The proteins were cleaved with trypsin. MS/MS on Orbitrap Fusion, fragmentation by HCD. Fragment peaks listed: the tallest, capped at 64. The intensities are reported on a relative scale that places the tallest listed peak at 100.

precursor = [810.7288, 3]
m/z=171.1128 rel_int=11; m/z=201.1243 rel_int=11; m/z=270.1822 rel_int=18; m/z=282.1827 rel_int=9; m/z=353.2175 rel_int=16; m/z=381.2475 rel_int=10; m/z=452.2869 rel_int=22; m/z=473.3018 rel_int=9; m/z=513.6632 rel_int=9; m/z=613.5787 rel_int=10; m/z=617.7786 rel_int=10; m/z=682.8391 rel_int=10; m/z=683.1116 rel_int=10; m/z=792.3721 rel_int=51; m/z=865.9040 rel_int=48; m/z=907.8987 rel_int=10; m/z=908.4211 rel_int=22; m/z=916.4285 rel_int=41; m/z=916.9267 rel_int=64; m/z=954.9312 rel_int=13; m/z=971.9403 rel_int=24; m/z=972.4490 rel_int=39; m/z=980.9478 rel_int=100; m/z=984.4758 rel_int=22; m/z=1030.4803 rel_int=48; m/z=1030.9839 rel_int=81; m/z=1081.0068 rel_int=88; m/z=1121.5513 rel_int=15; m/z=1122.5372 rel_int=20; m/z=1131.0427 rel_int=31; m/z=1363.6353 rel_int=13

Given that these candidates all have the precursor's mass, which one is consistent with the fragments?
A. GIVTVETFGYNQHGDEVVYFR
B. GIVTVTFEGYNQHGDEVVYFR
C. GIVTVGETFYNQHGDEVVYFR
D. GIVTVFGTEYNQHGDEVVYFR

The answer is A, GIVTVETFGYNQHGDEVVYFR. Matched ions (b and y): 11 for A, 9 for B, 8 for C and 8 for D.

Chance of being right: 99%
Explained peaks: 171.1128 b2; 201.1243 int VT; 270.1822 b3; 353.2175 b4-H2O; 452.2869 b5-H2O; 792.3721 y13^2; 865.9040 y14^2; 916.4285 y15^2; 916.9267 y15^2 13C; 971.9403 y16-H2O^2; 972.4490 y16-NH3^2; 980.9478 y16^2; 984.4758 y8; 1030.4803 y17^2; 1030.9839 y17^2 13C; 1081.0068 y18^2; 1121.5513 y9; 1363.6353 y11